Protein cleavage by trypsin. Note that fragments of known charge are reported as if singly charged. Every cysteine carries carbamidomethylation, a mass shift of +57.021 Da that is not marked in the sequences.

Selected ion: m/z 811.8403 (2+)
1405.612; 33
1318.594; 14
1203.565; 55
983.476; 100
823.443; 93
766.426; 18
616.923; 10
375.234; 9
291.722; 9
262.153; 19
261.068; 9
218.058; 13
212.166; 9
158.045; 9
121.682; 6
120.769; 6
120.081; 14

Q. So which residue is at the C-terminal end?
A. R, that is, arginine.

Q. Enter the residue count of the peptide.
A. 14 residues in total.

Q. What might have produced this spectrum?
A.
* GCSDGYCGPFFISR | confident

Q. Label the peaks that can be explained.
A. immonium F at 120.081; b2 at 218.058; y2 at 262.153; y3 at 375.234; y6 at 766.426; y7 at 823.443; y8 at 983.476; y10 at 1203.565; y11 at 1318.594; y12 at 1405.612

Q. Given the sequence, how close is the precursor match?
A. The expected m/z is 811.8400, making the error +0.4 ppm.